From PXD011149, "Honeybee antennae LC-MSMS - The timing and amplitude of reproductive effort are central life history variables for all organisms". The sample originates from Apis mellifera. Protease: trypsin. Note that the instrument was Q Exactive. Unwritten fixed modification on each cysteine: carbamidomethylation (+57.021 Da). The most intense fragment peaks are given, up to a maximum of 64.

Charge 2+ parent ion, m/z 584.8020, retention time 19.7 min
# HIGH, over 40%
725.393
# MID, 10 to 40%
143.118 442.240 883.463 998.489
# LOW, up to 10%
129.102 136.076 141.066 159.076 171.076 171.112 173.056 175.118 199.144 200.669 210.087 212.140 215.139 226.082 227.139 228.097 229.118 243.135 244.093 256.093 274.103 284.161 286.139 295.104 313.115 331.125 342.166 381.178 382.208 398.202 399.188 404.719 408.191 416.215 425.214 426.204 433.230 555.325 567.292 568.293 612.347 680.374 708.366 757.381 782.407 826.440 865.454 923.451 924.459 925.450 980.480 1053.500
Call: GLDGTP[+15.9949]GLP[+15.9949]GPR 70%
Observed mass: 1167.589 Da
Matched peaks: 725.393 y7 | 883.463 y9 | 998.489 y10 | 442.240 y4 | 143.118 a2 | 425.214 y4-NH3 | 171.112 b2 | 980.480 y10-H2O | 612.347 y6 | 826.440 y8 | 286.139 b3 | 171.076 P[+15.9949]G internal | 865.454 y9-H2O | 199.144 LP[+15.9949]-CO internal | 175.118 y1 | 256.093 DGT-H2O internal | 708.366 y7-NH3 | 274.103 DGT internal | 433.230 y9-H2O++ | 284.161 P[+15.9949]GL internal | 555.325 y5 | 404.719 y8-H2O++ | 227.139 LP[+15.9949] internal | 173.056 DG internal | 159.076 GT internal | 141.066 GT-H2O internal | 229.118 LD internal